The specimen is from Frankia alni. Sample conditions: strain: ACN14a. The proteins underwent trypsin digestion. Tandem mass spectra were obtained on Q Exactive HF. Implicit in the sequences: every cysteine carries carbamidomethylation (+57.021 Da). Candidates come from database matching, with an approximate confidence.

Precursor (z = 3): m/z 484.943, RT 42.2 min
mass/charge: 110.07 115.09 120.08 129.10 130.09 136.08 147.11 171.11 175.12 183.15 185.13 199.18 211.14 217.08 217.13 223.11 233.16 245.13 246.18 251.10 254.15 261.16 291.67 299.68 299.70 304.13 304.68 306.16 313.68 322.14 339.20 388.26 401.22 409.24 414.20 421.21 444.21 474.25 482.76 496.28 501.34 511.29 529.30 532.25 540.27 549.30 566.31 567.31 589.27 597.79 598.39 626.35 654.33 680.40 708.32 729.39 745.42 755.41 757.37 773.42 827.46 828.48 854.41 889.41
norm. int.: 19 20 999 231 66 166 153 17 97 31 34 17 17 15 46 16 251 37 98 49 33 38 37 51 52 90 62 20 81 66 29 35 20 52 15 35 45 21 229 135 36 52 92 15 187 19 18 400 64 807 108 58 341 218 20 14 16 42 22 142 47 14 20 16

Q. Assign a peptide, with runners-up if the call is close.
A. IKADTPFIASYVK (confident)

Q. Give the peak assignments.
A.
147.11: y1
246.18: y2
409.24: y3
496.28: y4
567.31: y5
680.40: y6
827.46: y7
529.30: b5
626.35: b6
313.68: b6²⁺
773.42: b7
129.10: y1-H2O
130.09: y1-NH3
549.30: y5-H2O
511.29: b5-H2O
304.68: b6-H2O²⁺
755.41: b7-H2O
745.42: a7
185.13: IA internal
217.08: DT internal
217.13: PF-CO internal
223.11: SY-CO internal
233.16: FI-CO internal
245.13: PF internal
251.10: SY internal
261.16: FI internal
304.13: ASY-H2O internal
322.14: ASY internal
421.21: ASYV internal
120.08: imm F
136.08: imm Y

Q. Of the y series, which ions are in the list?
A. y1, y2, y3, y4, y5, y6 and y7.